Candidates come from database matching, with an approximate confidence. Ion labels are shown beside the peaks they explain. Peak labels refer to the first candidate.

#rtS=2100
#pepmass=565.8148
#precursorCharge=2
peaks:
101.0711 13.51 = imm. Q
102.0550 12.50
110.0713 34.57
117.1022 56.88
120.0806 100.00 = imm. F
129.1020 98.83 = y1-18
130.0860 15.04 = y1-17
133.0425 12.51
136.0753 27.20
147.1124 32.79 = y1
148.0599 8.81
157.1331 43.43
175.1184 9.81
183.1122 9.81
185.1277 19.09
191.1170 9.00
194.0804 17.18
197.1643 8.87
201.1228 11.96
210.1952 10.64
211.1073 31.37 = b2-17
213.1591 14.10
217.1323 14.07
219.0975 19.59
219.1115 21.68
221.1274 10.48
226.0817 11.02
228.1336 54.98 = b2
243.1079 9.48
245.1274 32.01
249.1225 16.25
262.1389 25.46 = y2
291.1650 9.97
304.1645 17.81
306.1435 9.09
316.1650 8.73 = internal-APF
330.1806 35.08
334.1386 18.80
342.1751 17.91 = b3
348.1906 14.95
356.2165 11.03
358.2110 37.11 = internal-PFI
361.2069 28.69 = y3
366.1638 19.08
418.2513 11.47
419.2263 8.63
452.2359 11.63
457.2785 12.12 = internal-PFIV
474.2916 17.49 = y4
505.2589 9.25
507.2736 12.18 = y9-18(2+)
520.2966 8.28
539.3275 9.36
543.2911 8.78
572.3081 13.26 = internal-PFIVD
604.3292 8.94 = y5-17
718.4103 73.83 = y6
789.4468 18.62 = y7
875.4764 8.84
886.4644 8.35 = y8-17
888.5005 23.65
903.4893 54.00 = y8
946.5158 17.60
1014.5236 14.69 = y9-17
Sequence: VQNAPFIVDK, probability 0.99
PTMs: none
Formula: C52H83N13O15
Error: +1.7 ppm
Termini: one end was not made by the enzyme
Order not fixed by the main ion series: V1-Q2, P5-F6

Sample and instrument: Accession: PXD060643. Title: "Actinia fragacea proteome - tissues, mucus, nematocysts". The sample analysed here came from Actinia fragacea. Experimental condition: extract: SDT buffer protein extract, trypsin digest. The digest was prepared with trypsin. The mass spectrometer used for acquisition was Q Exactive HF.